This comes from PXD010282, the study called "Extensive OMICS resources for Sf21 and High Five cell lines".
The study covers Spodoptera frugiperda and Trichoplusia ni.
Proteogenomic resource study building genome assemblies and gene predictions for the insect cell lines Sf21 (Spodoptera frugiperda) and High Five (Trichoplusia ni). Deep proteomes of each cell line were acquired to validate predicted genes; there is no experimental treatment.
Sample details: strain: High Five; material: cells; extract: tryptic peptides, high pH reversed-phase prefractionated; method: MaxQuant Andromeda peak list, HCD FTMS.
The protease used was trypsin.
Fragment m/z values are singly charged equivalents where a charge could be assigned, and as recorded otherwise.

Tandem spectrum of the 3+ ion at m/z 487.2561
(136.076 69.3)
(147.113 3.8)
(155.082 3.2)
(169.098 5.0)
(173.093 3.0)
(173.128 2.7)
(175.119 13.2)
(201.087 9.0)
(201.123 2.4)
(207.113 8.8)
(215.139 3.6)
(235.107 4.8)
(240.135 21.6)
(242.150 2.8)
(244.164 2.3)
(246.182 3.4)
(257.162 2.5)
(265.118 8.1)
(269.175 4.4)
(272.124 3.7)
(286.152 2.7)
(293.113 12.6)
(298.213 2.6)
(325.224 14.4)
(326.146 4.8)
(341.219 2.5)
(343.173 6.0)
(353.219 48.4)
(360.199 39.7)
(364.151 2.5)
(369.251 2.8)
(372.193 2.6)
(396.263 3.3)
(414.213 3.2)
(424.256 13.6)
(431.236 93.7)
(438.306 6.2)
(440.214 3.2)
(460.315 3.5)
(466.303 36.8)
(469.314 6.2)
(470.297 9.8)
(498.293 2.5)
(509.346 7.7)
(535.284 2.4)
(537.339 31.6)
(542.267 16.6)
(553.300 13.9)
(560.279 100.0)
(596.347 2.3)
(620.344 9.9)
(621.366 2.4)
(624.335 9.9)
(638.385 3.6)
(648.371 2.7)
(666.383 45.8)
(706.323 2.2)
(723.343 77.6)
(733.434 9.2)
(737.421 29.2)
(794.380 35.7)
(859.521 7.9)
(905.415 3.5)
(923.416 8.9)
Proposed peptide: PAALIAEAYEAGQR (99%)
Chemical formula: C64H102N18O21; Calculated monoisotopic mass: 1458.7467 Da; Precursor mass error: -0.2 ppm; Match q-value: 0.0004; Taxon: Trichoplusia ni; Neutral mass: 1458.746 Da; Stretches of unproven order: P1-A2, G12-Q13
Annotated peaks:
(136.076 69.3) [imm(Y)]
(147.113 3.8) [?]
(155.082 3.2) [?]
(169.098 5.0) [b2]
(173.093 3.0) [internal-AE-CO]
(173.128 2.7) [?]
(175.119 13.2) [y1]
(201.087 9.0) [internal-AE]
(201.123 2.4) [?]
(207.113 8.8) [internal-AY-CO]
(215.139 3.6) [?]
(235.107 4.8) [internal-AY]
(240.135 21.6) [b3]
(242.150 2.8) [?]
(244.164 2.3) [?]
(246.182 3.4) [?]
(257.162 2.5) [?]
(265.118 8.1) [internal-YE-CO]
(269.175 4.4) [?]
(272.124 3.7) [internal-AEA]
(286.152 2.7) [y2-NH3]
(293.113 12.6) [internal-YE]
(298.213 2.6) [internal-ALI]
(325.224 14.4) [a4]
(326.146 4.8) [?]
(341.219 2.5) [?]
(343.173 6.0) [y3-NH3]
(353.219 48.4) [b4]
(360.199 39.7) [y3]
(364.151 2.5) [internal-EAY]
(369.251 2.8) [internal-AALI]
(372.193 2.6) [?]
(396.263 3.3) [?]
(414.213 3.2) [y4-NH3]
(424.256 13.6) [?]
(431.236 93.7) [y4]
(438.306 6.2) [a5]
(440.214 3.2) [?]
(460.315 3.5) [?]
(466.303 36.8) [b5]
(469.314 6.2) [?]
(470.297 9.8) [?]
(498.293 2.5) [?]
(509.346 7.7) [a6]
(535.284 2.4) [?]
(537.339 31.6) [b6]
(542.267 16.6) [y5-H2O]
(553.300 13.9) [?]
(560.279 100.0) [y5]
(596.347 2.3) [?]
(620.344 9.9) [?]
(621.366 2.4) [?]
(624.335 9.9) [?]
(638.385 3.6) [a7]
(648.371 2.7) [b7-H2O]
(666.383 45.8) [b7]
(706.323 2.2) [y6-NH3]
(723.343 77.6) [y6]
(733.434 9.2) [?]
(737.421 29.2) [b8]
(794.380 35.7) [y7]
(859.521 7.9) [?]
(905.415 3.5) [y8-H2O]
(923.416 8.9) [y8]